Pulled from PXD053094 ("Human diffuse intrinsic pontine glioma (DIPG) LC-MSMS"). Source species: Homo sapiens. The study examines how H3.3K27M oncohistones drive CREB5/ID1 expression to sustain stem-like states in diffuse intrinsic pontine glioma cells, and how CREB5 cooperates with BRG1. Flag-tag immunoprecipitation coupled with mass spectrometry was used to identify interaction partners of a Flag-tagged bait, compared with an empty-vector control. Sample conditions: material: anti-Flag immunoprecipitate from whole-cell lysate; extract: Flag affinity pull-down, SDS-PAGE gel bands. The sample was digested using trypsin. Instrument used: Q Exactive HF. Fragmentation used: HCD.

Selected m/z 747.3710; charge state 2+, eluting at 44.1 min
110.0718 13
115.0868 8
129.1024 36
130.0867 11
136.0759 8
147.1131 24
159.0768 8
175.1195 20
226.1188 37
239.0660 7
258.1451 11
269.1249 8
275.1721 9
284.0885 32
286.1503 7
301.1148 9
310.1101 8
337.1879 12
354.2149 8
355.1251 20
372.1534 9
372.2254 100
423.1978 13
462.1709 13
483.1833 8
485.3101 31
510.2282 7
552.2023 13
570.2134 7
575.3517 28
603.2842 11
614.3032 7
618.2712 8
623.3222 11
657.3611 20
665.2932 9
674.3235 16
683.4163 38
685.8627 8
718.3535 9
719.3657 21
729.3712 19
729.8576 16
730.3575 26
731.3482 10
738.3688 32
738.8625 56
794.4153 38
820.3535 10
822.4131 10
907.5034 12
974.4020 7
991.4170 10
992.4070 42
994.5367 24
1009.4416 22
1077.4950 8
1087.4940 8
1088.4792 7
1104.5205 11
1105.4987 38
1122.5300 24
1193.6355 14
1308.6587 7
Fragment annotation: y1 = 147.11; y2 = 275.17; y3 = 372.23; y4 = 485.31; y6 = 657.36; y7 = 794.42; y8 = 907.50; y9 = 994.54; y11 = 1193.64; y12 = 1308.66; b2 = 301.11; b3 = 372.15; b9 = 1009.44; b10 = 1122.53; b12²⁺ = 674.32; y1-H2O = 129.10; y1-NH3 = 130.09; y2-NH3 = 258.15; y3-H2O = 354.21; b2-NH3 = 284.09; b3-NH3 = 355.13; b4-NH3 = 483.18; b5-NH3 = 570.21; b7-NH3 = 820.35; b9-H2O = 991.42; b9-NH3 = 992.41; b10-H2O = 1104.52; b10-NH3 = 1105.50; p-H2O²⁺ = 738.37; p-NH3²⁺ = 738.86; int PQ = 226.12; int LHGD = 423.20; immonium H = 110.07
Call: [+57.0215]-QDAQSLHGDIPQK, unlikely
Neutral mass: 1492.727 Da